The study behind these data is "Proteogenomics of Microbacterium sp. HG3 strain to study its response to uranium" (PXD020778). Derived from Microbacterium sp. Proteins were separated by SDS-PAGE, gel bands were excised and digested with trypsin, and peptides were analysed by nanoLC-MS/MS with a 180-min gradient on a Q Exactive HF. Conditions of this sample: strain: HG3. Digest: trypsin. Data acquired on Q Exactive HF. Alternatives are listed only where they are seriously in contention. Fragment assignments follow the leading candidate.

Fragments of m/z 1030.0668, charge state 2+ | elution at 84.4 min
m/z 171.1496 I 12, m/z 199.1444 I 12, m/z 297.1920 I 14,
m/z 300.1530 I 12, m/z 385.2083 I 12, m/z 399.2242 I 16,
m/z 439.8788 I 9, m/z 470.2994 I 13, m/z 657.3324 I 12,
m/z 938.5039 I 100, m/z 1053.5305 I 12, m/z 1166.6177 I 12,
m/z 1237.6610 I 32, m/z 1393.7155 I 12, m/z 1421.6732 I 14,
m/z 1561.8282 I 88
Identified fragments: a2 171.1496, b2 199.1444, int ADL 300.1530, b4 385.2083, int VADL 399.2242, y7 657.3324, y10 938.5039, y11 1053.5305, y12 1166.6177, y13 1237.6610, y17 1561.8282
Likeliest peptide: VVADLPAGVALDPALGPGEAAR
How sure: 90%
Mods: none | Explained intensity: 84%